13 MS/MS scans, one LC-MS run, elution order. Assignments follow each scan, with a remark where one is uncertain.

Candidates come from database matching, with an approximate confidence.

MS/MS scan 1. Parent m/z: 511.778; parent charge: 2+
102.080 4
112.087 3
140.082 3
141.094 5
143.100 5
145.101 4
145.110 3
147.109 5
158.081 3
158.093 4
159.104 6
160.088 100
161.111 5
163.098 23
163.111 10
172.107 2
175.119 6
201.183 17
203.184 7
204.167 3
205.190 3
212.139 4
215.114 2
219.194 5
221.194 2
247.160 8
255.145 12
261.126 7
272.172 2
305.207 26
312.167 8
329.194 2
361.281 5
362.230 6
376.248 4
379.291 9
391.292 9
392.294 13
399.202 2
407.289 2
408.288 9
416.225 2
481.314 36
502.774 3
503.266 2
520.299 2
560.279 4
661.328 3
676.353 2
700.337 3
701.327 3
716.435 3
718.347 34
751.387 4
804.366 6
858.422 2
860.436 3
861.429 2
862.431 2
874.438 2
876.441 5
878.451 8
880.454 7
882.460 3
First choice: [iTRAQ8plex]-GTGSSGPR (0.90)
Modifications: an iTRAQ 8-plex tag on the N-terminus
Monoisotopic mass: 1021.5459 Da
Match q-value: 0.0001
Protein: Collagen alpha-1(XII) chain (COL12A1, Q99715)
Ions assigned:
102.080 4 none
112.087 3 immonium R-17
140.082 3 none
141.094 5 none
143.100 5 none
145.101 4 none
145.110 3 none
147.109 5 none
158.081 3 none
158.093 4 y1-17
159.104 6 none
160.088 100 none
161.111 5 none
163.098 23 none
163.111 10 none
172.107 2 none
175.119 6 y1
201.183 17 none
203.184 7 none
204.167 3 none
205.190 3 none
212.139 4 none
215.114 2 none
219.194 5 none
221.194 2 none
247.160 8 none
255.145 12 y2-17
261.126 7 none
272.172 2 y2
305.207 26 none
312.167 8 y3-17
329.194 2 y3
361.281 5 none
362.230 6 b1
376.248 4 none
379.291 9 none
391.292 9 none
392.294 13 none
399.202 2 y4-17
407.289 2 none
408.288 9 none
416.225 2 y4
481.314 36 none
502.774 3 precursor-18(2+)
503.266 2 none
520.299 2 b3
560.279 4 y6
661.328 3 y7
676.353 2 b5-18
700.337 3 none
701.327 3 none
716.435 3 none
718.347 34 none
751.387 4 b6
804.366 6 none
858.422 2 none
860.436 3 none
861.429 2 none
862.431 2 none
874.438 2 none
876.441 5 none
878.451 8 none
880.454 7 none
882.460 3 none

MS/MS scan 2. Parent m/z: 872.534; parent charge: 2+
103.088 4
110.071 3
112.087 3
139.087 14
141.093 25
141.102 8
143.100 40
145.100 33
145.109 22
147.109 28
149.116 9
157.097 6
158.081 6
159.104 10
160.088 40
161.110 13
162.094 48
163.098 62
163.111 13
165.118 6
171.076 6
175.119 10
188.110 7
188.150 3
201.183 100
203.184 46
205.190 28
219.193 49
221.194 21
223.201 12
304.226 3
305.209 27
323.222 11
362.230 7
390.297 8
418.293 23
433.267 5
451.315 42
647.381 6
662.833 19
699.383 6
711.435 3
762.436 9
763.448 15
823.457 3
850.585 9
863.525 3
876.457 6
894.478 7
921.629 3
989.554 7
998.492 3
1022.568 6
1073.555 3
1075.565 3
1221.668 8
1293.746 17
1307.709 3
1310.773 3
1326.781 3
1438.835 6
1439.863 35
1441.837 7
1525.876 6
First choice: [iTRAQ8plex]-IK[iTRAQ8plex]AEQDK[iTRAQ8plex] (0.90)
Modifications: an iTRAQ 8-plex tag on the N-terminus, an iTRAQ 8-plex tag on K2 and an iTRAQ 8-plex tag on K7
Monoisotopic mass: 1743.0659 Da
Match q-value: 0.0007
Protein: Caldesmon (CALD1, Q05682)
Ions assigned:
103.088 4 none
110.071 3 none
112.087 3 none
139.087 14 none
141.093 25 none
141.102 8 none
143.100 40 none
145.100 33 none
145.109 22 none
147.109 28 none
149.116 9 none
157.097 6 none
158.081 6 none
159.104 10 none
160.088 40 none
161.110 13 none
162.094 48 none
163.098 62 none
163.111 13 none
165.118 6 none
171.076 6 none
175.119 10 none
188.110 7 none
188.150 3 none
201.183 100 none
203.184 46 none
205.190 28 none
219.193 49 none
221.194 21 none
223.201 12 none
304.226 3 none
305.209 27 whole tag
323.222 11 none
362.230 7 none
390.297 8 a1
418.293 23 b1
433.267 5 none
451.315 42 y1
647.381 6 b6(2+)
662.833 19 none
699.383 6 none
711.435 3 none
762.436 9 none
763.448 15 none
823.457 3 none
850.585 9 b2
863.525 3 precursor-18(2+)
876.457 6 y5-18
894.478 7 y5
921.629 3 b3
989.554 7 none
998.492 3 none
1022.568 6 none
1073.555 3 none
1075.565 3 none
1221.668 8 none
1293.746 17 b6
1307.709 3 none
1310.773 3 none
1326.781 3 y6
1438.835 6 none
1439.863 35 none
1441.837 7 none
1525.876 6 none

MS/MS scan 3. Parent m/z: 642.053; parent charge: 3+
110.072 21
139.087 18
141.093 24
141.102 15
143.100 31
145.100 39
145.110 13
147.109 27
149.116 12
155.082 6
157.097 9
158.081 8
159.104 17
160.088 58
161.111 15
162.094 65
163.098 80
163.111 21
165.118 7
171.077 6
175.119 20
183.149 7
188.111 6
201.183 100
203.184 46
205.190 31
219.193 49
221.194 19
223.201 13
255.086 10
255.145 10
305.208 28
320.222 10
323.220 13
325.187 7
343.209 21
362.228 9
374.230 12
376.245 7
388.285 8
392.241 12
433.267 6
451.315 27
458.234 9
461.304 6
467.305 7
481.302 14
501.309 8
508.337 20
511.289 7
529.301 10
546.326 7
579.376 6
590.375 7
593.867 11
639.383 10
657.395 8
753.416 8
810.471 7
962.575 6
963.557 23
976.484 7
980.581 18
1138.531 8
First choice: [iTRAQ8plex]-SHK[iTRAQ8plex]PLNMGK[iTRAQ8plex] (0.90)
Modifications: an iTRAQ 8-plex tag on the N-terminus, an iTRAQ 8-plex tag on K3 and an iTRAQ 8-plex tag on K9
Monoisotopic mass: 1923.1492 Da
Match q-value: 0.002
Ions assigned:
110.072 21 immonium H
139.087 18 none
141.093 24 none
141.102 15 none
143.100 31 none
145.100 39 none
145.110 13 none
147.109 27 none
149.116 12 none
155.082 6 none
157.097 9 none
158.081 8 none
159.104 17 none
160.088 58 none
161.111 15 none
162.094 65 none
163.098 80 none
163.111 21 none
165.118 7 none
171.077 6 none
175.119 20 none
183.149 7 none
188.111 6 none
201.183 100 none
203.184 46 none
205.190 31 none
219.193 49 none
221.194 19 none
223.201 13 none
255.086 10 none
255.145 10 none
305.208 28 whole tag
320.222 10 none
323.220 13 none
325.187 7 none
343.209 21 none
362.228 9 none
374.230 12 none
376.245 7 none
388.285 8 none
392.241 12 b1
433.267 6 none
451.315 27 y1
458.234 9 none
461.304 6 none
467.305 7 none
481.302 14 b3(2+)
501.309 8 a2
508.337 20 y2
511.289 7 b2-18
529.301 10 b2
546.326 7 none
579.376 6 none
590.375 7 none
593.867 11 none
639.383 10 y3
657.395 8 none
753.416 8 y4
810.471 7 none
962.575 6 precursor(2+)
963.557 23 y6
976.484 7 none
980.581 18 none
1138.531 8 none

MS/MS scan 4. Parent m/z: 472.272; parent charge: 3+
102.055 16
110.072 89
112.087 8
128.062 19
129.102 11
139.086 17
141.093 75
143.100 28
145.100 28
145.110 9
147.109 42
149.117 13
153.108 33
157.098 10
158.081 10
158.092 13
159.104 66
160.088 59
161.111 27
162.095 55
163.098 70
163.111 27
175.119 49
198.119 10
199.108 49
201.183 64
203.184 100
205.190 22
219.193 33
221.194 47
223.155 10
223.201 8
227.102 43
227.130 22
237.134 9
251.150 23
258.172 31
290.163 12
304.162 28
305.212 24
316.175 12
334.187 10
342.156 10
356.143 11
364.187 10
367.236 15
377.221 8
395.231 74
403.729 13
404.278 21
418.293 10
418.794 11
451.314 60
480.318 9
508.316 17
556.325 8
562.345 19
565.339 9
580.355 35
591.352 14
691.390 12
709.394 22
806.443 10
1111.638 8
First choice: [iTRAQ8plex]-LQNGSPLPER (0.40)
Ions assigned:
102.055 16 immonium E
110.072 89 none
112.087 8 immonium R-17
128.062 19 none
129.102 11 none
139.086 17 none
141.093 75 none
143.100 28 none
145.100 28 none
145.110 9 none
147.109 42 none
149.117 13 none
153.108 33 none
157.098 10 none
158.081 10 none
158.092 13 y1-17
159.104 66 none
160.088 59 none
161.111 27 none
162.095 55 none
163.098 70 none
163.111 27 none
175.119 49 y1
198.119 10 none
199.108 49 none
201.183 64 none
203.184 100 none
205.190 22 none
219.193 33 none
221.194 47 none
223.155 10 none
223.201 8 none
227.102 43 none
227.130 22 none
237.134 9 none
251.150 23 none
258.172 31 none
290.163 12 none
304.162 28 y2
305.212 24 whole tag
316.175 12 none
334.187 10 none
342.156 10 none
356.143 11 none
364.187 10 none
367.236 15 none
377.221 8 none
395.231 74 none
403.729 13 none
404.278 21 none
418.293 10 b1
418.794 11 none
451.314 60 none
480.318 9 none
508.316 17 none
556.325 8 none
562.345 19 none
565.339 9 none
580.355 35 none
591.352 14 none
691.390 12 none
709.394 22 none
806.443 10 none
1111.638 8 b8

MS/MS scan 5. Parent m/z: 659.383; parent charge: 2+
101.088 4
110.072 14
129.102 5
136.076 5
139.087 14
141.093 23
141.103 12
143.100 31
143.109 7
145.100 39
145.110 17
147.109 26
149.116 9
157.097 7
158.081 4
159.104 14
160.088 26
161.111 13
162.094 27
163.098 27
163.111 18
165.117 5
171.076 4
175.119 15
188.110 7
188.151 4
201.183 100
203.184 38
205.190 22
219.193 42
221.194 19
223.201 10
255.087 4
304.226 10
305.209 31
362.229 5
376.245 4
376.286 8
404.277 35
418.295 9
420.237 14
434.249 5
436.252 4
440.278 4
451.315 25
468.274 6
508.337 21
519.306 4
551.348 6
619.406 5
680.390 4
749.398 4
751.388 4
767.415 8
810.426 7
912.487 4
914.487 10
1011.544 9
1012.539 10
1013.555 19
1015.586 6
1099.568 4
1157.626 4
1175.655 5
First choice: [iTRAQ8plex]-VFSGDGK[iTRAQ8plex] (0.90)
Modifications: an iTRAQ 8-plex tag on the N-terminus and an iTRAQ 8-plex tag on K7
Monoisotopic mass: 1316.7550 Da
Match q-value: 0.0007
Protein: Complement component C7 (C7, P10643)
Ions assigned:
101.088 4 none
110.072 14 none
129.102 5 none
136.076 5 none
139.087 14 none
141.093 23 none
141.103 12 none
143.100 31 none
143.109 7 none
145.100 39 none
145.110 17 none
147.109 26 none
149.116 9 none
157.097 7 none
158.081 4 none
159.104 14 none
160.088 26 none
161.111 13 none
162.094 27 none
163.098 27 none
163.111 18 none
165.117 5 none
171.076 4 none
175.119 15 none
188.110 7 none
188.151 4 none
201.183 100 none
203.184 38 none
205.190 22 none
219.193 42 none
221.194 19 none
223.201 10 none
255.087 4 none
304.226 10 none
305.209 31 whole tag
362.229 5 none
376.245 4 none
376.286 8 a1
404.277 35 b1
418.295 9 none
420.237 14 none
434.249 5 none
436.252 4 none
440.278 4 none
451.315 25 y1
468.274 6 none
508.337 21 y2
519.306 4 none
551.348 6 b2
619.406 5 none
680.390 4 y4
749.398 4 y5-18
751.388 4 none
767.415 8 y5
810.426 7 b5
912.487 4 none
914.487 10 y6
1011.544 9 none
1012.539 10 none
1013.555 19 none
1015.586 6 none
1099.568 4 none
1157.626 4 none
1175.655 5 none

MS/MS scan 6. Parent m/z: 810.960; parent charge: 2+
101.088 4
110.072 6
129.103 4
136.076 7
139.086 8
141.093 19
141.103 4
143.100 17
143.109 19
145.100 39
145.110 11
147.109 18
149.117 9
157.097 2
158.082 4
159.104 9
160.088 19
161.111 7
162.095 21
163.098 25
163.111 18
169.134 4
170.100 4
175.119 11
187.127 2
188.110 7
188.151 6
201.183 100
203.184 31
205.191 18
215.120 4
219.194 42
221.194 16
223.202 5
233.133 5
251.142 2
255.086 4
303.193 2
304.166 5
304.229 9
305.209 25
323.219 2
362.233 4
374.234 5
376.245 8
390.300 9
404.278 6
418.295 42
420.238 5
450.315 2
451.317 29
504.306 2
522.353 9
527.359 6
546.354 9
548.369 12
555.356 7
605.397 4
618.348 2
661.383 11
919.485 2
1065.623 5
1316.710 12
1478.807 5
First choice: [iTRAQ8plex]-LQDTSSYAK[iTRAQ8plex] (0.90)
Modifications: an iTRAQ 8-plex tag on the N-terminus and an iTRAQ 8-plex tag on K9
Monoisotopic mass: 1619.8980 Da
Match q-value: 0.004
Protein: Desmoplakin (DSP, P15924)
Ions assigned:
101.088 4 none
110.072 6 none
129.103 4 none
136.076 7 immonium Y
139.086 8 none
141.093 19 none
141.103 4 none
143.100 17 none
143.109 19 none
145.100 39 none
145.110 11 none
147.109 18 none
149.117 9 none
157.097 2 none
158.082 4 none
159.104 9 none
160.088 19 none
161.111 7 none
162.095 21 none
163.098 25 none
163.111 18 none
169.134 4 none
170.100 4 none
175.119 11 none
187.127 2 none
188.110 7 none
188.151 6 none
201.183 100 none
203.184 31 none
205.191 18 none
215.120 4 none
219.194 42 none
221.194 16 none
223.202 5 none
233.133 5 none
251.142 2 none
255.086 4 none
303.193 2 none
304.166 5 none
304.229 9 none
305.209 25 whole tag
323.219 2 none
362.233 4 none
374.234 5 none
376.245 8 none
390.300 9 a1
404.278 6 none
418.295 42 b1
420.238 5 none
450.315 2 none
451.317 29 y1
504.306 2 none
522.353 9 y2
527.359 6 none
546.354 9 b2
548.369 12 none
555.356 7 none
605.397 4 none
618.348 2 none
661.383 11 b3
919.485 2 none
1065.623 5 none
1316.710 12 none
1478.807 5 none

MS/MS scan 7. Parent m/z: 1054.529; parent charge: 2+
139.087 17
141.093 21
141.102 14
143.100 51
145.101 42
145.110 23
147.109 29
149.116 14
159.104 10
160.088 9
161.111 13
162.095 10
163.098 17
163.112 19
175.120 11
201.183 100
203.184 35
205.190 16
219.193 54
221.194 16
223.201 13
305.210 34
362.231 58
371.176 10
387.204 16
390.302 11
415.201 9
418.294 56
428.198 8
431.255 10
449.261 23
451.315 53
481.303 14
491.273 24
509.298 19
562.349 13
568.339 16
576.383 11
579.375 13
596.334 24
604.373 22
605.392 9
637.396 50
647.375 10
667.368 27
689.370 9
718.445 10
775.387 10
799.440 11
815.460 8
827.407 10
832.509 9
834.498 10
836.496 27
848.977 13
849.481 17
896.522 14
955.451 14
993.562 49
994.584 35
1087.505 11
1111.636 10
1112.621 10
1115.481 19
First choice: [iTRAQ8plex]-GSFAC[Carbamidomethyl]QC[Carbamidomethyl]PPGYQK[iTRAQ8plex] (0.99)
Modifications: an iTRAQ 8-plex tag on the N-terminus, carbamidomethylation on C5, carbamidomethylation on C7 and an iTRAQ 8-plex tag on K13
Monoisotopic mass: 2107.0440 Da
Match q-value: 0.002
Protein: EGF-containing fibulin-like extracellular matrix protein 1 (EFEMP1, Q12805)
Ions assigned:
139.087 17 none
141.093 21 none
141.102 14 none
143.100 51 none
145.101 42 none
145.110 23 none
147.109 29 none
149.116 14 none
159.104 10 none
160.088 9 none
161.111 13 none
162.095 10 none
163.098 17 none
163.112 19 none
175.120 11 none
201.183 100 none
203.184 35 none
205.190 16 none
219.193 54 none
221.194 16 none
223.201 13 none
305.210 34 whole tag
362.231 58 b1
371.176 10 none
387.204 16 none
390.302 11 none
415.201 9 none
418.294 56 none
428.198 8 none
431.255 10 b2-18
449.261 23 b2
451.315 53 y1
481.303 14 none
491.273 24 none
509.298 19 none
562.349 13 y2-17
568.339 16 a3
576.383 11 none
579.375 13 y2
596.334 24 b3
604.373 22 none
605.392 9 none
637.396 50 none
647.375 10 none
667.368 27 b4
689.370 9 none
718.445 10 none
775.387 10 none
799.440 11 none
815.460 8 none
827.407 10 b5
832.509 9 none
834.498 10 none
836.496 27 none
848.977 13 none
849.481 17 none
896.522 14 y5
955.451 14 b6
993.562 49 y6
994.584 35 none
1087.505 11 none
1111.636 10 none
1112.621 10 none
1115.481 19 b7

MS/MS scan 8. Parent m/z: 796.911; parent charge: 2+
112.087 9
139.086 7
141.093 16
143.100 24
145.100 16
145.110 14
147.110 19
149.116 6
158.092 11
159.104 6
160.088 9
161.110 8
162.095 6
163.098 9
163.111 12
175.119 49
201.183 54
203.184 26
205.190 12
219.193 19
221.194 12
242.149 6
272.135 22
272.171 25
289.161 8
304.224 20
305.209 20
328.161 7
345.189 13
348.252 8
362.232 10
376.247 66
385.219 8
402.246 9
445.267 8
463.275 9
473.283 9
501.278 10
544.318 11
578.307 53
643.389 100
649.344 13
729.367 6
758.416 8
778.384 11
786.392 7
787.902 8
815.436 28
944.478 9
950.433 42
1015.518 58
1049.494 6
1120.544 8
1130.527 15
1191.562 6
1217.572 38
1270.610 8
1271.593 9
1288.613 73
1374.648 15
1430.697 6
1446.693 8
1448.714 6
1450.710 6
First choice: [iTRAQ8plex]-ASDAEGDVAALNR (0.99)
Modifications: an iTRAQ 8-plex tag on the N-terminus
Monoisotopic mass: 1591.8109 Da
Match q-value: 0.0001
Protein: Isoform 2 of Tropomyosin alpha-4 chain (TPM4, P67936-2)
Ions assigned:
112.087 9 immonium R-17
139.086 7 none
141.093 16 none
143.100 24 none
145.100 16 none
145.110 14 none
147.110 19 none
149.116 6 none
158.092 11 y1-17
159.104 6 none
160.088 9 none
161.110 8 none
162.095 6 none
163.098 9 none
163.111 12 none
175.119 49 y1
201.183 54 none
203.184 26 none
205.190 12 none
219.193 19 none
221.194 12 none
242.149 6 internal VAA
272.135 22 y2-17
272.171 25 none
289.161 8 y2
304.224 20 none
305.209 20 none
328.161 7 none
345.189 13 none
348.252 8 a1
362.232 10 none
376.247 66 b1
385.219 8 y3-17
402.246 9 y3
445.267 8 b2-18
463.275 9 b2
473.283 9 y4
501.278 10 none
544.318 11 y5
578.307 53 b3
643.389 100 y6
649.344 13 b4
729.367 6 none
758.416 8 y7
778.384 11 b5
786.392 7 none
787.902 8 precursor-18(2+)
815.436 28 y8
944.478 9 y9
950.433 42 b7
1015.518 58 y10
1049.494 6 b8
1120.544 8 b9
1130.527 15 y11
1191.562 6 b10
1217.572 38 y12
1270.610 8 none
1271.593 9 none
1288.613 73 none
1374.648 15 none
1430.697 6 none
1446.693 8 none
1448.714 6 none
1450.710 6 none

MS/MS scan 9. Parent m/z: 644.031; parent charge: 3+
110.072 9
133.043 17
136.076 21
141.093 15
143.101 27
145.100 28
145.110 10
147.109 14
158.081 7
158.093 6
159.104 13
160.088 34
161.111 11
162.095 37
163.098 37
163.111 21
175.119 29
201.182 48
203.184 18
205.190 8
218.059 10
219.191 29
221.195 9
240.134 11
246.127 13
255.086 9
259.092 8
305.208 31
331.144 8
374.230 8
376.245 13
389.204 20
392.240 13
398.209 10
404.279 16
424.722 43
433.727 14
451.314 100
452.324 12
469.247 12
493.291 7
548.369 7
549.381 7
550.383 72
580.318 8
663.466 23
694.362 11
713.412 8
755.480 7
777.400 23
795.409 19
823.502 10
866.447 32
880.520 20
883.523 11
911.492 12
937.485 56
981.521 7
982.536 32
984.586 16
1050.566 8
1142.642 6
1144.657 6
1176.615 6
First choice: [iTRAQ8plex]-STSGGTAALGC[Carbamidomethyl]LVK[iTRAQ8plex] (0.99)
Modifications: an iTRAQ 8-plex tag on the N-terminus, carbamidomethylation on C11 and an iTRAQ 8-plex tag on K14
Monoisotopic mass: 1929.0815 Da
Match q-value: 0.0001
Ions assigned:
110.072 9 none
133.043 17 immonium C(cam)
136.076 21 none
141.093 15 none
143.101 27 none
145.100 28 none
145.110 10 none
147.109 14 none
158.081 7 none
158.093 6 none
159.104 13 none
160.088 34 none
161.111 11 none
162.095 37 none
163.098 37 none
163.111 21 none
175.119 29 none
201.182 48 none
203.184 18 none
205.190 8 none
218.059 10 none
219.191 29 none
221.195 9 none
240.134 11 none
246.127 13 none
255.086 9 none
259.092 8 none
305.208 31 whole tag
331.144 8 internal LGC[Carbamidomethyl]
374.230 8 none
376.245 13 none
389.204 20 none
392.240 13 b1
398.209 10 none
404.279 16 none
424.722 43 none
433.727 14 none
451.314 100 y1
452.324 12 none
469.247 12 none
493.291 7 b2
548.369 7 none
549.381 7 none
550.383 72 y2
580.318 8 b3
663.466 23 y3
694.362 11 b5
713.412 8 none
755.480 7 none
777.400 23 b6-18
795.409 19 b6
823.502 10 y4
866.447 32 b7
880.520 20 y5
883.523 11 none
911.492 12 none
937.485 56 b8
981.521 7 none
982.536 32 none
984.586 16 none
1050.566 8 b9
1142.642 6 none
1144.657 6 none
1176.615 6 none

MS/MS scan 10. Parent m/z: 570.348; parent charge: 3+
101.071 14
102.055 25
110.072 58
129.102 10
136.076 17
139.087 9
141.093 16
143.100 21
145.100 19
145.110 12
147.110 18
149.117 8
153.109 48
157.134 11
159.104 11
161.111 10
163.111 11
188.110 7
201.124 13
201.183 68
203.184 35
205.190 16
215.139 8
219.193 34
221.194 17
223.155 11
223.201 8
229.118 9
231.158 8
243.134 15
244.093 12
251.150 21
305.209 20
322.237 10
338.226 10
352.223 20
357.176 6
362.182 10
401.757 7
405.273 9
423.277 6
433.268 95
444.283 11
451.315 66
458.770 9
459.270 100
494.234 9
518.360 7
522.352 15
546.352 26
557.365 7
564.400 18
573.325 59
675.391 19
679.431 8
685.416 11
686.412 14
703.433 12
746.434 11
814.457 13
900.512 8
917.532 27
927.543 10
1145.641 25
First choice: [iTRAQ8plex]-RLEVDIDIK[iTRAQ8plex] (0.99)
Modifications: an iTRAQ 8-plex tag on the N-terminus and an iTRAQ 8-plex tag on K9
Monoisotopic mass: 1708.0344 Da
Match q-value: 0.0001
Protein: Fibrinogen alpha chain (FGA, P02671)
Ions assigned:
101.071 14 none
102.055 25 immonium E
110.072 58 none
129.102 10 none
136.076 17 none
139.087 9 none
141.093 16 none
143.100 21 none
145.100 19 none
145.110 12 none
147.110 18 none
149.117 8 none
153.109 48 none
157.134 11 none
159.104 11 none
161.111 10 none
163.111 11 none
188.110 7 none
201.124 13 none
201.183 68 none
203.184 35 none
205.190 16 none
215.139 8 none
219.193 34 none
221.194 17 none
223.155 11 none
223.201 8 none
229.118 9 none
231.158 8 b1(2+)
243.134 15 none
244.093 12 none
251.150 21 none
305.209 20 whole tag
322.237 10 none
338.226 10 none
352.223 20 b3(2+)
357.176 6 none
362.182 10 none
401.757 7 b4(2+)
405.273 9 none
423.277 6 none
433.268 95 none
444.283 11 none
451.315 66 y1
458.770 9 none
459.270 100 b5(2+)
494.234 9 none
518.360 7 none
522.352 15 none
546.352 26 none
557.365 7 b2-17
564.400 18 y2
573.325 59 b7(2+)
675.391 19 none
679.431 8 y3
685.416 11 none
686.412 14 b3-17
703.433 12 b3
746.434 11 none
814.457 13 none
900.512 8 b5-17
917.532 27 b5
927.543 10 none
1145.641 25 b7

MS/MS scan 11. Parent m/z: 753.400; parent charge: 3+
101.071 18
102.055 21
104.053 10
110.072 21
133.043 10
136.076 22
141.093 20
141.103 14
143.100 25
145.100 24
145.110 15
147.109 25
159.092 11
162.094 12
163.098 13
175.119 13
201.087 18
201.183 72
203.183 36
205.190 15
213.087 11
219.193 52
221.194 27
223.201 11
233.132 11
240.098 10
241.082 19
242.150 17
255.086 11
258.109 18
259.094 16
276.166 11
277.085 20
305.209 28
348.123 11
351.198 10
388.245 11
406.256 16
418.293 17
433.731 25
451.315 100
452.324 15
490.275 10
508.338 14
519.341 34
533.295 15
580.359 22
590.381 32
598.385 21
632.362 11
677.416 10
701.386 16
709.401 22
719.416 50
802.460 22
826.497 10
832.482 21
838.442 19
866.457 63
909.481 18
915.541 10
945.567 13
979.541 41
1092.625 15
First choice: [iTRAQ8plex]-TLAEM[Oxidation]LLQEAEEEK[iTRAQ8plex] (0.99)
Modifications: an iTRAQ 8-plex tag on the N-terminus, oxidation on M5 and an iTRAQ 8-plex tag on K14
Monoisotopic mass: 2257.1973 Da
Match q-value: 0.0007
Protein: Olfactomedin-like protein 1 (OLFML1, Q6UWY5)
Ions assigned:
101.071 18 immonium Q
102.055 21 immonium E
104.053 10 immonium M
110.072 21 none
133.043 10 none
136.076 22 none
141.093 20 none
141.103 14 none
143.100 25 none
145.100 24 none
145.110 15 none
147.109 25 none
159.092 11 none
162.094 12 none
163.098 13 none
175.119 13 none
201.087 18 none
201.183 72 none
203.183 36 none
205.190 15 none
213.087 11 none
219.193 52 none
221.194 27 none
223.201 11 none
233.132 11 none
240.098 10 none
241.082 19 none
242.150 17 none
255.086 11 none
258.109 18 none
259.094 16 none
276.166 11 none
277.085 20 none
305.209 28 whole tag
348.123 11 internal AEM[Oxidation]
351.198 10 none
388.245 11 none
406.256 16 b1
418.293 17 none
433.731 25 none
451.315 100 y1
452.324 15 none
490.275 10 none
508.338 14 none
519.341 34 b2
533.295 15 none
580.359 22 y2
590.381 32 b3
598.385 21 none
632.362 11 none
677.416 10 none
701.386 16 none
709.401 22 y3
719.416 50 b4
802.460 22 b5-64
826.497 10 none
832.482 21 none
838.442 19 y4
866.457 63 b5
909.481 18 y5
915.541 10 b6-64
945.567 13 none
979.541 41 b6
1092.625 15 b7

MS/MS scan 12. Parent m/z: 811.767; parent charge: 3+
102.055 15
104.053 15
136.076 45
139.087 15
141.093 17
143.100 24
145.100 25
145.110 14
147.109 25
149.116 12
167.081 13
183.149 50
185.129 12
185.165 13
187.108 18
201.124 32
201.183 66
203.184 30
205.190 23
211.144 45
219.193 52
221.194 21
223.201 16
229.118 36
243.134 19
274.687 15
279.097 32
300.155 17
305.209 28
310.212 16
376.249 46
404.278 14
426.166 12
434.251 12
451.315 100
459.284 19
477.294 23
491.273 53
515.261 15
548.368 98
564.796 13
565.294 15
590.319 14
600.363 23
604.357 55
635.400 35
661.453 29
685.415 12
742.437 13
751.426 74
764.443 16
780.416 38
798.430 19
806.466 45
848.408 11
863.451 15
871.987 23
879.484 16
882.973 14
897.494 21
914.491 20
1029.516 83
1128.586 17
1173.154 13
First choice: [iTRAQ8plex]-ADLFYDVEALDLESPK[iTRAQ8plex] (0.99)
Modifications: an iTRAQ 8-plex tag on the N-terminus and an iTRAQ 8-plex tag on K16
Monoisotopic mass: 2432.2936 Da
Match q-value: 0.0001
Protein: Histidine-rich glycoprotein (HRG, P04196)
Ions assigned:
102.055 15 immonium E
104.053 15 none
136.076 45 immonium Y
139.087 15 none
141.093 17 none
143.100 24 none
145.100 25 none
145.110 14 none
147.109 25 none
149.116 12 none
167.081 13 none
183.149 50 none
185.129 12 none
185.165 13 none
187.108 18 none
201.124 32 none
201.183 66 none
203.184 30 none
205.190 23 none
211.144 45 none
219.193 52 none
221.194 21 none
223.201 16 none
229.118 36 none
243.134 19 none
274.687 15 y2(2+)
279.097 32 none
300.155 17 internal VEA
305.209 28 whole tag
310.212 16 none
376.249 46 b1
404.278 14 none
426.166 12 internal FYD
434.251 12 none
451.315 100 y1
459.284 19 none
477.294 23 none
491.273 53 b2
515.261 15 none
548.368 98 y2
564.796 13 none
565.294 15 none
590.319 14 none
600.363 23 none
604.357 55 b3
635.400 35 y3
661.453 29 none
685.415 12 none
742.437 13 none
751.426 74 b4
764.443 16 y4
780.416 38 none
798.430 19 none
806.466 45 none
848.408 11 none
863.451 15 none
871.987 23 none
879.484 16 none
882.973 14 none
897.494 21 none
914.491 20 b5
1029.516 83 b6
1128.586 17 b7
1173.154 13 none

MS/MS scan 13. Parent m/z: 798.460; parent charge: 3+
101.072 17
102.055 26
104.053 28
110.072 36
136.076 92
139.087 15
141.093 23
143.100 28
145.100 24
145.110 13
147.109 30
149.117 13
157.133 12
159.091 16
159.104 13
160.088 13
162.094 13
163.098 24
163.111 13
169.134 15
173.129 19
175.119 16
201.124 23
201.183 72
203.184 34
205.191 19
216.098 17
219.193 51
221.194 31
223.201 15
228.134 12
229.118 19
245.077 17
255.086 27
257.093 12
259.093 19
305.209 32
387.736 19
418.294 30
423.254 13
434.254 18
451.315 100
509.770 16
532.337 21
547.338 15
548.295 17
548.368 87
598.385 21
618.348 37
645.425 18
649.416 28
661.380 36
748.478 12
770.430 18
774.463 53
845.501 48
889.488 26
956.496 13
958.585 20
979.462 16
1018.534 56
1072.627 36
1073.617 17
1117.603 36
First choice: [iTRAQ8plex]-NEILDEVISLSQVTPK[iTRAQ8plex] (0.99)
Modifications: an iTRAQ 8-plex tag on the N-terminus and an iTRAQ 8-plex tag on K16
Monoisotopic mass: 2392.3675 Da
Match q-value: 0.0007
Protein: Dynamin-like GTPase OPA1, mitochondrial (OPA1, O60313)
Ions assigned:
101.072 17 immonium Q
102.055 26 immonium E
104.053 28 none
110.072 36 none
136.076 92 none
139.087 15 none
141.093 23 none
143.100 28 none
145.100 24 none
145.110 13 none
147.109 30 none
149.117 13 none
157.133 12 none
159.091 16 none
159.104 13 none
160.088 13 none
162.094 13 none
163.098 24 none
163.111 13 none
169.134 15 none
173.129 19 none
175.119 16 none
201.124 23 none
201.183 72 none
203.184 34 none
205.191 19 none
216.098 17 none
219.193 51 none
221.194 31 none
223.201 15 none
228.134 12 none
229.118 19 none
245.077 17 none
255.086 27 none
257.093 12 none
259.093 19 none
305.209 32 whole tag
387.736 19 none
418.294 30 none
423.254 13 none
434.254 18 none
451.315 100 y1
509.770 16 none
532.337 21 none
547.338 15 none
548.295 17 b2
548.368 87 y2
598.385 21 none
618.348 37 none
645.425 18 none
649.416 28 y3
661.380 36 b3
748.478 12 y4
770.430 18 none
774.463 53 b4
845.501 48 none
889.488 26 b5
956.496 13 none
958.585 20 none
979.462 16 none
1018.534 56 b6
1072.627 36 none
1073.617 17 none
1117.603 36 b7
Probably mixed in: [iTRAQ8plex]-LNLEAINYMAADGDFK[iTRAQ8plex] (3+, m/z 798.42): b2 532.337, y2 598.385, b3 645.425, y4 770.430, b5 845.501, y6 956.496, b6 958.585, b7 1072.627

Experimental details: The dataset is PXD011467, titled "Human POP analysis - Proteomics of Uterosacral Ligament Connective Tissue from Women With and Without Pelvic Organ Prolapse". Taxonomy: Homo sapiens. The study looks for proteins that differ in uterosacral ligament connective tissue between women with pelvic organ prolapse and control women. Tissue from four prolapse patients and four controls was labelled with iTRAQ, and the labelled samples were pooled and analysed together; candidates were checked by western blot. Digested with trypsin. Measurements were performed with Q Exactive as the instrument.